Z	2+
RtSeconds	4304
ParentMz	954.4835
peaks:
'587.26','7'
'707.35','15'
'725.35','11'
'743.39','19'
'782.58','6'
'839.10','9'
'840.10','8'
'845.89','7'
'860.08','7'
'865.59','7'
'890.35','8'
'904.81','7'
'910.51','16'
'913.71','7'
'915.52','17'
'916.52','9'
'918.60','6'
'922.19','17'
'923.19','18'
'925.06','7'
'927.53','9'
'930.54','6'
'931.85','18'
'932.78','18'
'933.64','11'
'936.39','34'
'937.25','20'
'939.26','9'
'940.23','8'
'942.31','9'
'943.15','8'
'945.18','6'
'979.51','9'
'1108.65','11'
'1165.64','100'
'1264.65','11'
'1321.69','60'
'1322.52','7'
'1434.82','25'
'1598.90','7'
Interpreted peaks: b6 at 587.26, b8-H2O at 725.35, b8 at 743.39, b9-H2O at 782.58, y7 at 865.59, y8 at 979.51, y9 at 1108.65, y10 at 1165.64, y11 at 1264.65, y12 at 1321.69, y12 13C at 1322.52, y13 at 1434.82, b16 at 1598.90
Hits: {"STGEVLGVGENLEEALYK": "99%"}
Mods: none
Formula: C83H134N20O31
Monoisotopic mass: 1906.9524 Da
Error: +0.0 ppm
Intensity explained: 47%
Backbone bonds with an ion: 8 of 17
Observed mass: 1906.952 Da
Residues whose order the peaks leave open: S1-V5, L12-L16, Y17-K18

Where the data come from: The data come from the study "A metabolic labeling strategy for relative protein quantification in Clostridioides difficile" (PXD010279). Organism of origin: Clostridioides difficile 630. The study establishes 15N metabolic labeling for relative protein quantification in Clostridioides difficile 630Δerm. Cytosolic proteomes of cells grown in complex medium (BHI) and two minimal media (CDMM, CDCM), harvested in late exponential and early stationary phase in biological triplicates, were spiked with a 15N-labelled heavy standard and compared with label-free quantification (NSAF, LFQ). Sample details: strain: 630Δerm; material: cells; extract: cytosolic protein fraction; medium: brain heart infusion (BHI) complex medium; time: early stationary phase; internal standard: 15N-labelled cells grown on 15N-CDCM. Proteins were digested with trypsin. Instrument: LTQ Orbitrap Velos, CID. MS2 resolution: low (0.5 m/z tolerance).